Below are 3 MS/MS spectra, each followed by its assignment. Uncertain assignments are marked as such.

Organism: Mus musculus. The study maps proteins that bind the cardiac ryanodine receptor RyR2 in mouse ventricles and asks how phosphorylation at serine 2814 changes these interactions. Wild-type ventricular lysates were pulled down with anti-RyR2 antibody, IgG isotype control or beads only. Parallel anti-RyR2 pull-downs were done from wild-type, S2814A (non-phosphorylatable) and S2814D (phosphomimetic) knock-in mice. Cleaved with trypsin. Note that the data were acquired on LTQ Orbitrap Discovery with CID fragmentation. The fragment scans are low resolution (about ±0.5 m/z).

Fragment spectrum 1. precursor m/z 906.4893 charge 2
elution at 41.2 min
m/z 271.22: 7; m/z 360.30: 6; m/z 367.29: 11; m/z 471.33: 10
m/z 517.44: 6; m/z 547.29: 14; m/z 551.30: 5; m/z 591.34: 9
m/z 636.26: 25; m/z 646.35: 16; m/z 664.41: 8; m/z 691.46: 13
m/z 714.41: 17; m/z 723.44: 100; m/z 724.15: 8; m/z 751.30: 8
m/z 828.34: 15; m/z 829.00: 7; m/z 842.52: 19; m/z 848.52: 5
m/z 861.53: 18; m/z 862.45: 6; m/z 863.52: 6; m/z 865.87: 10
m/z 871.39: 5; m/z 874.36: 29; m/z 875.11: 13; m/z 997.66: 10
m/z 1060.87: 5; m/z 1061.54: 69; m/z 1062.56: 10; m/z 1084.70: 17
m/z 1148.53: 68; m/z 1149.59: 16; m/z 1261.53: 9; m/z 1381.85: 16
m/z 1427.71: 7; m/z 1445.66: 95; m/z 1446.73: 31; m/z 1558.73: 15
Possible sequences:
#1 [Carbamidomethyl]-VPLPSLSPTM[Oxidation]QAGTIAR | probable
Modifications: carbamidomethylation on the N-terminus and oxidation on M10 | Cleavages seen: 8 of 16 | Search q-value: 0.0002 | Protein match: Dihydrolipoyllysine-residue acetyltransferase component of pyruvate dehydrogenase complex, mitochondrial (Dlat, Q8BMF4) | Order taken from the database: P4-S5, T9-A12, G13-R17
Annotation: 367.29 [b(3)] | 517.44 [y(5)] | 551.30 [b(5)] | 636.26 [a(6)] | 646.35 [b(6)-18] | 664.41 [b(6)] | 714.41 [y(14)-18(2+)] | 723.44 [y(14)(2+) or a(7)] | 751.30 [b(7)] | 828.34 [y(16)(2+)] | 848.52 [b(8)] | 1061.54 [y(10)] | 1062.56 [y(10) M+1] | 1148.53 [y(11)] | 1149.59 [y(11) M+1] | 1261.53 [y(12)] | 1427.71 [y(14)-18] | 1445.66 [y(14)] | 1446.73 [y(14) M+1] | 1558.73 [y(15)]

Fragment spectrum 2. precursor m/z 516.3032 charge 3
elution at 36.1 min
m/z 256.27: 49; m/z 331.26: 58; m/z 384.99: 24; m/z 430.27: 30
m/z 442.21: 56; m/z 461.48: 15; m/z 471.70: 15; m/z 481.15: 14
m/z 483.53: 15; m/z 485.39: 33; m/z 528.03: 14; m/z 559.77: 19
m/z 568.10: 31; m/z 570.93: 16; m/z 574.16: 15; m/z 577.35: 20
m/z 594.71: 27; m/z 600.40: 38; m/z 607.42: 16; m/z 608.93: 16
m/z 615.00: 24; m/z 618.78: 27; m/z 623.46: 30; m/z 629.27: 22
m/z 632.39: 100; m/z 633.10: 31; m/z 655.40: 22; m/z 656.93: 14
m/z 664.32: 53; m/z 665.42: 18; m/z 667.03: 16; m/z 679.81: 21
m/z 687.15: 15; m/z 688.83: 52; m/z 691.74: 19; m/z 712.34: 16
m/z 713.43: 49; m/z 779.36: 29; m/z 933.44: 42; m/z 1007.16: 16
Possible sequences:
#1 [Carbamidomethyl]-IIKKDIDSFVPSK | likely
Annotation: 256.27 [a(2)] | 331.26 [y(3)] | 384.99 [b(6)(2+)] | 430.27 [y(4)] | 442.21 [b(7)(2+)] | 568.10 [y(10)(2+)] | 577.35 [y(5)] | 608.93 [b(10)(2+)] | 623.46 [y(11)-18(2+)] | 632.39 [y(11)(2+)] | 655.40 [b(5)] | 664.32 [y(6)] | 665.42 [y(6) M+1] | 688.83 [y(12)(2+)] | 779.36 [y(7)]

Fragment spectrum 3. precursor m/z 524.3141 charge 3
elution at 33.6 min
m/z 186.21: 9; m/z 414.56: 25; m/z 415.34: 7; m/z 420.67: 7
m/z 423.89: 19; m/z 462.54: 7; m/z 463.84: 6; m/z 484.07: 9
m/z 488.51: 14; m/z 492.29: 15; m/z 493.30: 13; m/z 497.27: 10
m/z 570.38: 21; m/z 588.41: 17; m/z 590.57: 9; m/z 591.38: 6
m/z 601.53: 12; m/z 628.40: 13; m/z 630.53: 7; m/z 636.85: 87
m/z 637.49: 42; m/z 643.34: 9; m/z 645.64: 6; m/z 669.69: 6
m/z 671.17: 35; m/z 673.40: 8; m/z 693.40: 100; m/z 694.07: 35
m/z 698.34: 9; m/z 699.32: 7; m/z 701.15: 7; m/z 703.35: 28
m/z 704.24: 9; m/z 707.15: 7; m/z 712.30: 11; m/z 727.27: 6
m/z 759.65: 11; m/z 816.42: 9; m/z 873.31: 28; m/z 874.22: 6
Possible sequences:
#1 [Carbamidomethyl]-KLAAEKGIDLTQVK | likely
#2 K[Carbamidomethyl]LAAEKGIDLTQVK | unlikely
The site of the modification is ambiguous.
Protein match: Dihydrolipoyllysine-residue acetyltransferase component of pyruvate dehydrogenase complex, mitochondrial (Dlat, Q8BMF4)
Annotation for the first candidate: 186.21 [b(1)] | 492.29 [b(9)(2+) or y(9)-18(2+)] | 570.38 [b(5) or y(5)-18] | 588.41 [y(5)] | 590.57 [b(11)-18(2+)] | 601.53 [y(11)(2+)] | 636.85 [y(12)(2+)] | 693.40 [y(13)(2+)] | 698.34 [b(6)] | 703.35 [y(6)] | 704.24 [y(6) M+1] | 816.42 [y(7)] | 873.31 [y(8)] | 874.22 [y(8) M+1]